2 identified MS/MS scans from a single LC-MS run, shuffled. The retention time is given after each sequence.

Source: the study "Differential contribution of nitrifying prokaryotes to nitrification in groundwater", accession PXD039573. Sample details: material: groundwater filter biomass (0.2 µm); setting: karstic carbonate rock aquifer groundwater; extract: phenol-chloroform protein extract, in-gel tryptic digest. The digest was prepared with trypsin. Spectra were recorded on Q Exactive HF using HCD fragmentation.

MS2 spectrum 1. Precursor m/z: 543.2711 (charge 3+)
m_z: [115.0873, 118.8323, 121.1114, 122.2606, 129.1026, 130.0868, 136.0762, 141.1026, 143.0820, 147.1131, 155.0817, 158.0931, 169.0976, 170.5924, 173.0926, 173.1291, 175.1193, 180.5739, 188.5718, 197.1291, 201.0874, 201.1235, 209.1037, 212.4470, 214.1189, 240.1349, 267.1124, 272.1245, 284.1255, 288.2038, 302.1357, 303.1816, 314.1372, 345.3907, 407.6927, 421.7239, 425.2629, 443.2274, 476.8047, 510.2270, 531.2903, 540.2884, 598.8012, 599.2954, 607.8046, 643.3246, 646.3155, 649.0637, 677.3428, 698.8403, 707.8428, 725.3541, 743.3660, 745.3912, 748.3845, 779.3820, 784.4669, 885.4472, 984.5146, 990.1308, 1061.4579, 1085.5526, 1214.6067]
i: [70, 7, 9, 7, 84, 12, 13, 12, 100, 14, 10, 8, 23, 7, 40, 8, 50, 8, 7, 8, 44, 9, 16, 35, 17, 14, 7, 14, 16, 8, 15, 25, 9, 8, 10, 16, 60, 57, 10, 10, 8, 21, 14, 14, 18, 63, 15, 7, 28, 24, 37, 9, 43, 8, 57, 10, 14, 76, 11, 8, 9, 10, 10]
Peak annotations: 115.09 (a2), 143.08 (b2), 158.09 (y1-NH3), 173.09 (int. AE-CO), 173.13 (int. TV-CO), 175.12 (y1), 201.09 (int. AE), 201.12 (int. TV), 209.10 (int. HA), 214.12 (b3), 272.12 (int. AAE), 284.13 (int. AET-H2O), 288.20 (y2), 302.14 (int. AET), 425.26 (y3), 443.23 (y7++), 540.29 (y4), 598.80 (y10-H2O++), 599.30 (y10-NH3++), 607.80 (y10++), 643.32 (y11++), 677.34 (y5), 698.84 (y12-H2O++), 707.84 (y12++), 725.35 (b8-H2O), 743.37 (b8), 748.38 (y6), 885.45 (y7), 984.51 (y8), 1085.55 (y9), 1214.61 (y10)
Leading candidate: AAAEAETVHAHN(deam)HLR (very strong, 99%)
Elution time: 17.9 minutes

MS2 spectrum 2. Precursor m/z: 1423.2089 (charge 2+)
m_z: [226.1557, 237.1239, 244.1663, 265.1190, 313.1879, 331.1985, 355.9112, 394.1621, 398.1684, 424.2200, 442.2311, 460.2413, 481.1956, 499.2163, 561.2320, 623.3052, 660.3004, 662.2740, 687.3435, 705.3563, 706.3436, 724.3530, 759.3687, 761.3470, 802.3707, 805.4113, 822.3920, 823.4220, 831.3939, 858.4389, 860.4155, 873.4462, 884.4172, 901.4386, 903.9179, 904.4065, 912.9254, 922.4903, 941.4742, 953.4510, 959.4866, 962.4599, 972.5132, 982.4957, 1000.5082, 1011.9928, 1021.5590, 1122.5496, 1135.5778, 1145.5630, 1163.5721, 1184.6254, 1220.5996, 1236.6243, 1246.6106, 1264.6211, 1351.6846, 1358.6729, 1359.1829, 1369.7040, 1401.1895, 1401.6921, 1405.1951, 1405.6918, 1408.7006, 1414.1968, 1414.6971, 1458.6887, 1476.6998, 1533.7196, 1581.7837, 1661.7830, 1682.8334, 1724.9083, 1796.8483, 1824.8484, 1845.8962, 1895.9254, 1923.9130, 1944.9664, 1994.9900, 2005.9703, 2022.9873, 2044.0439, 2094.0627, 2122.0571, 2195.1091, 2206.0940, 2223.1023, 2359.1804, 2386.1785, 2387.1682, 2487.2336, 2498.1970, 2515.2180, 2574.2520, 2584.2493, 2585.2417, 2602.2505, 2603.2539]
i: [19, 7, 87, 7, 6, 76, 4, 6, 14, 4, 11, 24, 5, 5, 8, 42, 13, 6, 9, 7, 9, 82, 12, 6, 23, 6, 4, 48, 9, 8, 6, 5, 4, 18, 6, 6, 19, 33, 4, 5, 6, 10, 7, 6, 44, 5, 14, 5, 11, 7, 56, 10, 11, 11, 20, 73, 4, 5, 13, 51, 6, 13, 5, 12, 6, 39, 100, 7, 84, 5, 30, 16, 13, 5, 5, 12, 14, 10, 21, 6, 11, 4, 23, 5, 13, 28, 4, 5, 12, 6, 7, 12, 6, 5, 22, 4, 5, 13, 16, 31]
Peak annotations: 226.16 (y2-H2O), 237.12 (int. YT-CO), 244.17 (y2), 265.12 (int. YT), 313.19 (y3-H2O), 331.20 (y3), 394.16 (int. TYQ(deam)), 398.17 (int. PDGQ), 442.23 (y4-H2O), 460.24 (y4), 481.20 (int. TYQ(deam)S), 499.22 (b5-H2O), 561.23 (int. PDGQY), 623.31 (y5), 660.30 (int. PDGQYV), 706.34 (y6-H2O), 724.35 (y6), 805.41 (y7-H2O), 822.39 (b15-H2O++), 823.42 (y7), 831.39 (b15++), 873.45 (a8), 884.42 (b8-NH3), 901.44 (b8), 903.92 (b16-H2O++), 904.41 (b16-NH3++), 912.93 (b16++), 922.49 (y8), 953.45 (b17-H2O++), 962.46 (b17++), 972.51 (a9), 982.50 (b9-H2O), 1000.51 (b9), 1011.99 (b18++), 1021.56 (y9), 1135.58 (a10), 1145.56 (b10-H2O), 1163.57 (b10), 1184.63 (y10), 1236.62 (a11), 1246.61 (b11-H2O), 1264.62 (b11), 1351.68 (y12-H2O), 1369.70 (y12), 1414.20 (prec-H2O++), 1414.70 (prec-NH3++), 1458.69 (b13-H2O), 1476.70 (b13), 1533.72 (b14), 1581.78 (y14), 1661.78 (b15), 1682.83 (y15), 1796.85 (a16), 1824.85 (b16), 1845.90 (y16), 1895.93 (a17), 1923.91 (b17), 1944.97 (y17), 1994.99 (a18), 2005.97 (b18-NH3), 2022.99 (b18), 2094.06 (a19), 2122.06 (b19), 2195.11 (a20), 2223.10 (b20), 2386.18 (b21), 2387.17 (b21 13C), 2498.20 (b22-NH3), 2515.22 (b22), 2574.25 (a23), 2602.25 (b23), 2603.25 (b23 13C)
Leading candidate: DSSNLRDIVYTPDGQYVVVTYQ(deam)SPK (very strong, 99%)
Elution time: 55.1 minutes